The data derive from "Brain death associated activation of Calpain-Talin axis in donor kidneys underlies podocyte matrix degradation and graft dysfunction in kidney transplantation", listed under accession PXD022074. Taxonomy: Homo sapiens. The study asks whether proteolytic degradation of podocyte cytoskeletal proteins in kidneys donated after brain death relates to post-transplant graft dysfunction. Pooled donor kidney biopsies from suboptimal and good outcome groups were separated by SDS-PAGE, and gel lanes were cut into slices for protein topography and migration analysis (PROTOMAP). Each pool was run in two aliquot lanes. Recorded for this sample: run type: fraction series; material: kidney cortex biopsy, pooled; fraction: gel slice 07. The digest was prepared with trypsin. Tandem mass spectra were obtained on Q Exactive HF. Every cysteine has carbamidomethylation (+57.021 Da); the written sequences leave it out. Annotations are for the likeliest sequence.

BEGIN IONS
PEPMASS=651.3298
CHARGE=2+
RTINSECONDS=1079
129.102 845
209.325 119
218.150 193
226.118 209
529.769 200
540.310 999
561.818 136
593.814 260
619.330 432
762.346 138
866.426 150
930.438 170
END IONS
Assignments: 540.31 y5, 129.10 y1-H2O, 619.33 parent-CH4SO^2, 593.81 y10^2, 226.12 b2-H2O, 529.77 y9^2, 218.15 y2, 930.44 y8, 762.35 b6, 561.82 y10-CH4SO^2
Interpretation: DKKM(ox)DQPPQAK (confidence 99%)
Modified residues: oxidation on M4
Backbone bonds with an ion: 5 of 10
Protein's organism: Homo sapiens
Measured neutral mass: 1300.645 Da